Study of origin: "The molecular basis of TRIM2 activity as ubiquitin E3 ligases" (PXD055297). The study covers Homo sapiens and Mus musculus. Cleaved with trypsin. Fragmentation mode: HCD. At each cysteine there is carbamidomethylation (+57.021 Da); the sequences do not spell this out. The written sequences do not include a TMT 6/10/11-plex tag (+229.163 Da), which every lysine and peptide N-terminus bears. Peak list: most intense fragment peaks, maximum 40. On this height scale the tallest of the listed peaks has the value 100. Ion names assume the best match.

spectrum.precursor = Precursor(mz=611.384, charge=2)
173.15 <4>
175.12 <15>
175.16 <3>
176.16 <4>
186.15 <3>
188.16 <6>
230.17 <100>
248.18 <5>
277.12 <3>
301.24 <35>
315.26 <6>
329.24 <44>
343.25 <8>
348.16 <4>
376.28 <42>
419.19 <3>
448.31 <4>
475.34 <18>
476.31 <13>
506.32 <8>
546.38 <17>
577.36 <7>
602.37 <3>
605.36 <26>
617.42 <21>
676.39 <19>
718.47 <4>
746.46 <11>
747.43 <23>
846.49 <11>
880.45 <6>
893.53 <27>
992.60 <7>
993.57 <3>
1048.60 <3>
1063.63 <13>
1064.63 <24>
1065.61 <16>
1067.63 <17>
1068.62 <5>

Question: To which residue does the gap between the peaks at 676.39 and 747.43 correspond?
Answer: It works out to 71.04, which fits alanine (A) (residue mass 71.04).

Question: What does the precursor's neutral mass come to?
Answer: 1220.753 Da, where the mass equals 2 times (m/z − 1.00728).

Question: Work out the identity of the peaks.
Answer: 376.28 [y1], 475.34 [y2], 546.38 [y3], 617.42 [y4], 746.46 [y5], 893.53 [y6], 329.24 [b1], 476.31 [b2], 676.39 [b4], 747.43 [b5], 846.49 [b6], 301.24 [a1], 448.31 [a2], 577.36 [a3], 602.37 [p-H2O^2], 277.12 [int(FE)], 348.16 [int(FEA)], 419.19 [int(FEAA)], 230.17 [tag ion]

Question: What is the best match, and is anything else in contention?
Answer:
1) VFEAAVK [99%]

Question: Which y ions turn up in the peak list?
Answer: y1, y2, y3, y4, y5 and y6.

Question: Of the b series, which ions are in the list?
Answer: b1, b2, b4, b5 and b6.

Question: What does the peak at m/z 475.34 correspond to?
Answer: m/z 475.34 represents y2, namely the last 2 residues (VK), charge 1+.

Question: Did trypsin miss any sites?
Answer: None.